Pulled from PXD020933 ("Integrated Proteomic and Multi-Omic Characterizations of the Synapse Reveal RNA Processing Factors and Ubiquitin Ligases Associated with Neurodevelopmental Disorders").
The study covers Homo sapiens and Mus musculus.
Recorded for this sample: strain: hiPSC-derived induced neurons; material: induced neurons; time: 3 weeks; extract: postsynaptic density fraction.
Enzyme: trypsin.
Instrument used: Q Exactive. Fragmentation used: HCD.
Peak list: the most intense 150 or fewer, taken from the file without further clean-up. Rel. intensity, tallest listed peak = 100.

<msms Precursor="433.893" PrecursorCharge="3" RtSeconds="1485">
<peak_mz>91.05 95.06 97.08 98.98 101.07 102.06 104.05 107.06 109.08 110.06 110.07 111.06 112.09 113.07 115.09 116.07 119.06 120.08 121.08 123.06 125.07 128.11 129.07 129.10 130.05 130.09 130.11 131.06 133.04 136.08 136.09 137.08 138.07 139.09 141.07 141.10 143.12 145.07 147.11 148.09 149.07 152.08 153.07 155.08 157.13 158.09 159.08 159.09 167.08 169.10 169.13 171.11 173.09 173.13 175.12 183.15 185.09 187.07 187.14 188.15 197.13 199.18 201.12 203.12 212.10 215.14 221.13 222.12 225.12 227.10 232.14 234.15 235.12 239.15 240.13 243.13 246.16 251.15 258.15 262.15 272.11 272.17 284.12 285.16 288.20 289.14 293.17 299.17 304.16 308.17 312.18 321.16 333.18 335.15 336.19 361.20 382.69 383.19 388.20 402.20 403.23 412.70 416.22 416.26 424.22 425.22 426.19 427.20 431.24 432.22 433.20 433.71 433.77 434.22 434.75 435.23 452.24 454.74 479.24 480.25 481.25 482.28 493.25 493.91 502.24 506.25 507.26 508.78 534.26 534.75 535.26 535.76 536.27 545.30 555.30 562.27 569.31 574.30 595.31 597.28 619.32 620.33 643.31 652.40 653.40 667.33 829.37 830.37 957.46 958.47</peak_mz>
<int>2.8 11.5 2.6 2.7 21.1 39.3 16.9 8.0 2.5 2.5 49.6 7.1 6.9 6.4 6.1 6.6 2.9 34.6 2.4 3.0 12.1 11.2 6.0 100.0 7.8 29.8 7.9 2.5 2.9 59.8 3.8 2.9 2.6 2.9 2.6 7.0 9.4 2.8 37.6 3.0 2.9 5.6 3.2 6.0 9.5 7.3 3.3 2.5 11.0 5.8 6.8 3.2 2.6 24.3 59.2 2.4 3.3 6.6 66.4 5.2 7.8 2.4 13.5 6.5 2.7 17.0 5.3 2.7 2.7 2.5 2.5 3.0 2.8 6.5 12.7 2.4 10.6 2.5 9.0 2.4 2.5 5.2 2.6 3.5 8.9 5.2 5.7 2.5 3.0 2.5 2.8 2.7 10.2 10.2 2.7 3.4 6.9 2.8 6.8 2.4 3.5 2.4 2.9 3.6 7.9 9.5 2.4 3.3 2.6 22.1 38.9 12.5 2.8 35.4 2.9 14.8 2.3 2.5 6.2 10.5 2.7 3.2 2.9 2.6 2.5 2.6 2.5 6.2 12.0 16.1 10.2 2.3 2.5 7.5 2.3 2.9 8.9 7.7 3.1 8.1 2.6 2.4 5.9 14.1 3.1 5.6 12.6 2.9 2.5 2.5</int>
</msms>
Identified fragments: 101.07 immonium Q, 102.06 immonium E, 120.08 immonium F, 129.10 y1-H2O, 130.09 y1-NH3, 130.11 y1-H2O M+1, 136.08 immonium Y, 137.08 immonium Y M+1, 147.11 y1, 187.14 a2, 188.15 a2 M+1, 197.13 b2-H2O, 215.14 b2, 258.15 y2-H2O, 333.18 y3, 402.20 b7-NH3++, 479.24 y8++, 480.25 y4, 481.25 y4 M+1, 534.26 y9-H2O++, 534.75 y9-NH3++, 535.26 y9-NH3++ M+1, 643.31 y5, 829.37 y7, 957.46 y8, 958.47 y8 M+1
Top candidate: TLQKGEYFGEK
Confidence: 99%
Calculated mass: 1298.6507 Da
Intensity explained: 39%
Bonds covered: 7 of 10
Observed mass: 1298.657 Da
Stretches of unproven order: T1-L2, G5-E6, G9-E10